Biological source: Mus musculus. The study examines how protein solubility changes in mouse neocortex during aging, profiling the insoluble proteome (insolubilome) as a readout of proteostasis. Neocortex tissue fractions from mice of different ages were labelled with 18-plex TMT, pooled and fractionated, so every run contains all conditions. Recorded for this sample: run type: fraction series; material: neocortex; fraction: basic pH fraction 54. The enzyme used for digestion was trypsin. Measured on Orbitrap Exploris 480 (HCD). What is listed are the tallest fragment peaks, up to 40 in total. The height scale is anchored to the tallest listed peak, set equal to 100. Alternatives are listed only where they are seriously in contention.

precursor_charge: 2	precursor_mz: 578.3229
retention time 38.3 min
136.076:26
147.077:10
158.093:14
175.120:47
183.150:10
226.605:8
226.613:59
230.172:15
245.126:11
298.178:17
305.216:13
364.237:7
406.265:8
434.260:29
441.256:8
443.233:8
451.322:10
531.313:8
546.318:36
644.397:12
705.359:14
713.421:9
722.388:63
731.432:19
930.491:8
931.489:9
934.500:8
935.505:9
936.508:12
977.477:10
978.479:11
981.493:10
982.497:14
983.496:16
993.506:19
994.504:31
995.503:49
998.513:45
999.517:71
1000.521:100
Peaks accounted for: [(136.076, "immonium Y"), (158.093, "y1-NH3+"), (175.120, "y1+"), (245.126, "y2-NH3+"), (298.178, "internal-PLS"), (305.216, "whole tag"), (406.265, "a1+"), (434.260, "b1+"), (531.313, "b2+"), (644.397, "b3+"), (705.359, "y6-NH3+"), (713.421, "b4-H2O+"), (722.388, "y6+"), (731.432, "b4+")]
First choice: [+304.2071]-EPLSYSR - 99%
Mods: a TMTpro tag on the N-terminus
Formula: C45[13C]7H83N11[15N]2O16
Calculated monoisotopic mass: 1154.6256 Da
Precursor mass error: +4.9 ppm
Bonds covered: 5 of 6
Protein: ALK tyrosine kinase receptor (Alk, P97793)
Location: 42-48
Organism: Mus musculus
Residues whose order the peaks leave open: Y5-S6